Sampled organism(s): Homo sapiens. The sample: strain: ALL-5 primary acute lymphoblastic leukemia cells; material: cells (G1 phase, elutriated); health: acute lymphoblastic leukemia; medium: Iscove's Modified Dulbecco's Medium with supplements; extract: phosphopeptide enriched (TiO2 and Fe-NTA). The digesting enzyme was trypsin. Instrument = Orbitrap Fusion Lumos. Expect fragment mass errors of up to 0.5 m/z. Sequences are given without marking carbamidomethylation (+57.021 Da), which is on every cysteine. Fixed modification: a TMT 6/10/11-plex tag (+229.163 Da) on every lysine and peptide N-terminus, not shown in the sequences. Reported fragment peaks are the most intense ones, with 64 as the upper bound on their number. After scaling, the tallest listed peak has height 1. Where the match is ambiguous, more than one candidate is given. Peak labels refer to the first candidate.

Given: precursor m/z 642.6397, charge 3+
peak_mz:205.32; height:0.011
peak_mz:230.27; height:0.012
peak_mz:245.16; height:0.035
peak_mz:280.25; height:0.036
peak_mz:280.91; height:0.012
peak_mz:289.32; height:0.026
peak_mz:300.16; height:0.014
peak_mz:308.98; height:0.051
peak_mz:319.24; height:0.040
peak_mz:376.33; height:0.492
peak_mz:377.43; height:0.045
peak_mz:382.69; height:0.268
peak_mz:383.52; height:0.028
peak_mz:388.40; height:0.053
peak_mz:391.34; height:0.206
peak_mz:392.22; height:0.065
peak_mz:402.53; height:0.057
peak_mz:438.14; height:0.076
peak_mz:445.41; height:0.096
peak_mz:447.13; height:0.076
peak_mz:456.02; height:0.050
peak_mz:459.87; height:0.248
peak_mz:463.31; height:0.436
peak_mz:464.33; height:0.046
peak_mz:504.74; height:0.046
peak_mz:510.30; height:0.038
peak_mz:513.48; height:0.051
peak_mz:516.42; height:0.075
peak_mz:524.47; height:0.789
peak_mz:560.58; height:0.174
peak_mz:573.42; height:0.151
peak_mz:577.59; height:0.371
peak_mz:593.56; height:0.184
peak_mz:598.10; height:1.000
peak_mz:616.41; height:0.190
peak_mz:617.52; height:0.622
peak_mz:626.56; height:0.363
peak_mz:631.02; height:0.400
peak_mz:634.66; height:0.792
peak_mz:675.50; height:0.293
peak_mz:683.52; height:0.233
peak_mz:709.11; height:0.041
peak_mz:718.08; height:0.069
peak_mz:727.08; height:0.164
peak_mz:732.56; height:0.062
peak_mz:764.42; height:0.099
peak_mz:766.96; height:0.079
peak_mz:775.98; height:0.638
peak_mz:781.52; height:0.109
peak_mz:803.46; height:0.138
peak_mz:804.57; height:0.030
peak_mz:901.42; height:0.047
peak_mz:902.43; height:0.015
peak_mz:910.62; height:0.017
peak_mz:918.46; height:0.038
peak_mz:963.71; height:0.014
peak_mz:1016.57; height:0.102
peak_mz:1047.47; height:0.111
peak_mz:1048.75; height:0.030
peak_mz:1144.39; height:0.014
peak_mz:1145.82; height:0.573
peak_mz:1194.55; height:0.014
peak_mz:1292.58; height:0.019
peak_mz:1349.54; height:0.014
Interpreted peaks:
y(1) +K	376.33
y(2) +S	463.31
y(3) +N	577.59
y(3)++	289.32
y(4) +G	634.66
y(5) +F	781.52
y(5)++	391.34
y(6) +E	910.62
y(6)++	456.02
y(7)++ +D	513.48
b(2) +GT	388.40
b(3) +G	445.41
b(4) +A	516.42
b(7) +AS(ph)F	901.42
b(8) +D	1016.57
b(9) +E	1145.82
b(9)++	573.42
b(10) +F	1292.58
b(11)++ +G	675.50
b(13)++ +NS	775.98
y(3)-NH3	560.58
y(4)-H2O	616.41
y(4)-NH3	617.52
y(5)-NH3	764.42
b(7)-H3PO4	803.46
b(7)-H3PO4++	402.53
b(8)-H3PO4	918.46
b(8)-H3PO4++	459.87
b(9)-H3PO4	1047.47
b(9)-H3PO4++	524.47
b(10)-H3PO4	1194.55
b(10)-H3PO4++	598.10
b(11)-H3PO4++	626.56
b(12)-H3PO4++	683.52
b(13)-H3PO4++	727.08
b(13)-H2O++	766.96
y(1) iso1	377.43
y(2) iso1	464.33
b(7)-H3PO4 iso1	804.57
b(7) iso1	902.43
Likeliest peptide: GTGAAS(ph)FDEFGNSK, probability 0.98
Modifications: phosphorylation on S6
Elemental formula: C75[13C]8H127N18[15N]2O30P
Monoisotopic mass: 1924.8974 Da
Share of listed intensity explained: 85%
Bonds covered: 10 of 13
Protein: Transcription initiation factor IIB (GTF2B, Q00403)
Position in protein: 87-100